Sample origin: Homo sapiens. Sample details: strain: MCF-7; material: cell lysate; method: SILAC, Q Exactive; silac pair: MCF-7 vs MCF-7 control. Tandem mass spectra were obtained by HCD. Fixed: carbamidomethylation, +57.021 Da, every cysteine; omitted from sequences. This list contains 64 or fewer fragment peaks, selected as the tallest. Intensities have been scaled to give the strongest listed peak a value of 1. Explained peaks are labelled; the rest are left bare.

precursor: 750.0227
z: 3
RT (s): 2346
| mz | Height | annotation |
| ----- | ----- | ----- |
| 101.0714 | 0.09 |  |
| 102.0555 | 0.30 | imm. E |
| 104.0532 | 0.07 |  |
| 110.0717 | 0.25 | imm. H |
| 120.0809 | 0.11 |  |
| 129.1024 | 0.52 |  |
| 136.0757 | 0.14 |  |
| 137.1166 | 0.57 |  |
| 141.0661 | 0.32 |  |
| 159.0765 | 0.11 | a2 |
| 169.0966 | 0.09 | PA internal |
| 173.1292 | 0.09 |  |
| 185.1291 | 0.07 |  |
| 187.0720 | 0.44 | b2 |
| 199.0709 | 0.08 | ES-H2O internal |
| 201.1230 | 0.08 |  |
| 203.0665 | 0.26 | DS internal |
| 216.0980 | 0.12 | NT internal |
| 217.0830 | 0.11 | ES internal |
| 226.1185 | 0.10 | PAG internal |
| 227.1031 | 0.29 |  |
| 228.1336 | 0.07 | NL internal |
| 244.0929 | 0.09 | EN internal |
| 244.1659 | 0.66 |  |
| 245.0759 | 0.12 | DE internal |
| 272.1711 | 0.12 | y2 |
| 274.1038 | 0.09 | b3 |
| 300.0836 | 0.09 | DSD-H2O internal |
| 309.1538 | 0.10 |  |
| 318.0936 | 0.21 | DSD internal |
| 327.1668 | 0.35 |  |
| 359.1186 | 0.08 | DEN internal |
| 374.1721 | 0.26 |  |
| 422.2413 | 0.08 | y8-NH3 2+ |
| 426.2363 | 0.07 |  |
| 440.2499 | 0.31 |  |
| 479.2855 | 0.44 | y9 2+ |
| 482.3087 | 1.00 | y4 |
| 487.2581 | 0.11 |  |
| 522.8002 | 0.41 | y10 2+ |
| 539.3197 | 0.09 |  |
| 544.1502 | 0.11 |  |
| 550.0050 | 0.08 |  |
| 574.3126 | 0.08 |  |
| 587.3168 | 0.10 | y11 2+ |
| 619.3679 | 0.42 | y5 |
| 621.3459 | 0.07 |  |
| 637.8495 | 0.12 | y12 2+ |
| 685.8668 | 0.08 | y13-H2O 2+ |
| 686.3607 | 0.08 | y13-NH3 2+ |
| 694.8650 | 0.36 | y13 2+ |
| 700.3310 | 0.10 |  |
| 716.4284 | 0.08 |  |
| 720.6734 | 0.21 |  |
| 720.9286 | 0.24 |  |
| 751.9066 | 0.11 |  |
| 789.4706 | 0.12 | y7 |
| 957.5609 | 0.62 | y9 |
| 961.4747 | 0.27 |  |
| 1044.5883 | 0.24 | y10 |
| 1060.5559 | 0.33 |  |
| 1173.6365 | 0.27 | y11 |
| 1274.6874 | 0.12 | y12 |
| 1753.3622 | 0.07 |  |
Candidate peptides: {"ADSDDENLNTESPAGLHPLPR": "secure"}
Precursor mass error: +2.6 ppm; Explained intensity: 54%; Source protein: Dysbindin domain-containing protein 1 (DBNDD1, Q9H9R9); Residues: 93-113; Observed mass: 2247.046 Da; Residues the ladder does not order: A1-D2, D4-L8, P13-A14, G15-L16, P18-L19, P20-R21